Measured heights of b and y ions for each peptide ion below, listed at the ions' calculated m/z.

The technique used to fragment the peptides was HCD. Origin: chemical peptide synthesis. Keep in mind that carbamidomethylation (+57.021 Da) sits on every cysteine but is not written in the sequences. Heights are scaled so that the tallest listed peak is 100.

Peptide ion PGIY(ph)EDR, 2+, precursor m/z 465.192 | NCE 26
moz: 155.0815; height: 23; assignment: b2
moz: 175.1190; height: 26; assignment: y1
moz: 268.1656; height: 7; assignment: b3
moz: 290.1459; height: 26; assignment: y2
moz: 388.1548; height: 8; assignment: y5++
moz: 416.6655; height: 10; assignment: y6++
moz: 419.1885; height: 5; assignment: y3
moz: 511.1952; height: 7; assignment: b4
moz: 640.2378; height: 17; assignment: b5
moz: 662.2181; height: 30; assignment: y4
moz: 755.2648; height: 18; assignment: b6
moz: 775.3022; height: 26; assignment: y5
moz: 832.3237; height: 100; assignment: y6

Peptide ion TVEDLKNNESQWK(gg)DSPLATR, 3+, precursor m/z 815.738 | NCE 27
moz: 175.1190; height: 9; assignment: y1
moz: 201.1234; height: 52; assignment: b2
moz: 276.1666; height: 12; assignment: y2
moz: 330.1660; height: 7; assignment: b3
moz: 347.2037; height: 13; assignment: y3
moz: 445.1929; height: 19; assignment: b4
moz: 460.2878; height: 3; assignment: y4
moz: 501.2724; height: 25; assignment: y8++
moz: 557.3406; height: 37; assignment: y5
moz: 558.2770; height: 6; assignment: b5
moz: 565.7698; height: 3; assignment: b10++
moz: 594.3120; height: 54; assignment: y9++
moz: 644.3726; height: 57; assignment: y6
moz: 686.3719; height: 4; assignment: b6
moz: 701.8573; height: 12; assignment: y11++
moz: 759.3995; height: 100; assignment: y7
moz: 766.3786; height: 4; assignment: y12++
moz: 800.4149; height: 5; assignment: b7
moz: 823.4001; height: 6; assignment: y13++
moz: 843.9077; height: 18; assignment: b13++
moz: 880.4215; height: 9; assignment: y14++
moz: 901.4212; height: 10; assignment: b14++
moz: 914.4578; height: 4; assignment: b8
moz: 944.4690; height: 31; assignment: y15++
moz: 1001.0110; height: 19; assignment: y16++
moz: 1001.5374; height: 70; assignment: y8
moz: 1043.5004; height: 17; assignment: b9
moz: 1050.0056; height: 11; assignment: b17++
moz: 1058.5245; height: 29; assignment: y17++
moz: 1085.5242; height: 4; assignment: b18++
moz: 1123.0458; height: 75; assignment: y18++
moz: 1130.5323; height: 11; assignment: b10
moz: 1187.6167; height: 29; assignment: y9
moz: 1258.5909; height: 21; assignment: b11
moz: 1315.6753; height: 6; assignment: y10
moz: 1444.6703; height: 6; assignment: b12

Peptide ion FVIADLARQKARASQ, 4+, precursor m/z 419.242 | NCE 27
moz: 147.0764; height: 4; assignment: y1
moz: 247.1441; height: 28; assignment: b2
moz: 360.2282; height: 1; assignment: b3
moz: 376.8914; height: 6; assignment: y10+++
moz: 415.2337; height: 2; assignment: y11+++
moz: 438.9128; height: 17; assignment: y12+++
moz: 472.7729; height: 2; assignment: y8++
moz: 476.6074; height: 51; assignment: y13+++
moz: 508.2914; height: 11; assignment: y9++
moz: 509.6302; height: 5; assignment: y14+++
moz: 509.9633; height: 5; assignment: b14+++
moz: 532.2838; height: 3; assignment: y5
moz: 564.8334; height: 18; assignment: y10++
moz: 622.3469; height: 55; assignment: y11++
moz: 657.8655; height: 100; assignment: y12++
moz: 659.3763; height: 2; assignment: b6
moz: 714.4075; height: 6; assignment: y13++

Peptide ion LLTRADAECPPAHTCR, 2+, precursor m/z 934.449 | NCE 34
moz: 175.1190; height: 29; assignment: y1
moz: 227.1754; height: 30; assignment: b2
moz: 484.3242; height: 27; assignment: b4
moz: 573.2562; height: 30; assignment: y4
moz: 670.3882; height: 100; assignment: b6
moz: 716.8537; height: 16; assignment: b13++
moz: 821.3647; height: 25; assignment: y14++
moz: 838.3988; height: 73; assignment: y7
moz: 870.4680; height: 50; assignment: b8
moz: 998.4295; height: 40; assignment: y8
moz: 1030.4987; height: 37; assignment: b9
moz: 1127.4720; height: 17; assignment: y9
moz: 1198.5092; height: 95; assignment: y10
moz: 1295.6412; height: 23; assignment: b12
moz: 1384.5732; height: 23; assignment: y12

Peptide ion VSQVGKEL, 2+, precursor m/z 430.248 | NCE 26
moz: 132.1019; height: 17; assignment: y1
moz: 187.1077; height: 37; assignment: b2
moz: 261.1445; height: 5; assignment: y2
moz: 315.1663; height: 35; assignment: b3
moz: 337.1976; height: 23; assignment: y6++
moz: 364.7005; height: 4; assignment: b7++
moz: 380.7136; height: 21; assignment: y7++
moz: 389.2395; height: 10; assignment: y3
moz: 414.2347; height: 19; assignment: b4
moz: 446.2609; height: 77; assignment: y4
moz: 545.3293; height: 76; assignment: y5
moz: 673.3879; height: 37; assignment: y6
moz: 728.3937; height: 16; assignment: b7
moz: 760.4199; height: 100; assignment: y7

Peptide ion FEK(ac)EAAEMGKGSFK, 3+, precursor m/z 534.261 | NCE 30
moz: 147.1128; height: 11; assignment: y1
moz: 277.1183; height: 24; assignment: b2
moz: 283.6685; height: 1; assignment: y5++
moz: 294.1812; height: 4; assignment: y2
moz: 312.1792; height: 4; assignment: y6++
moz: 324.1554; height: 1; assignment: b5++
moz: 359.6740; height: 2; assignment: b6++
moz: 377.6995; height: 16; assignment: y7++
moz: 381.2133; height: 4; assignment: y3
moz: 438.2347; height: 16; assignment: y4
moz: 442.2207; height: 19; assignment: y8++
moz: 447.2238; height: 18; assignment: b3
moz: 477.7393; height: 12; assignment: y9++
moz: 513.2579; height: 24; assignment: y10++
moz: 566.3297; height: 6; assignment: y5
moz: 576.2664; height: 10; assignment: b4
moz: 577.7792; height: 33; assignment: y11++
moz: 623.3511; height: 35; assignment: y6
moz: 647.3035; height: 10; assignment: b5
moz: 662.8319; height: 100; assignment: y12++
moz: 718.3406; height: 27; assignment: b6
moz: 727.3532; height: 28; assignment: y13++
moz: 754.3916; height: 28; assignment: y7
moz: 847.3832; height: 6; assignment: b7
moz: 883.4342; height: 17; assignment: y8
moz: 954.4713; height: 15; assignment: y9
moz: 1025.5084; height: 20; assignment: y10
moz: 1154.5510; height: 9; assignment: y11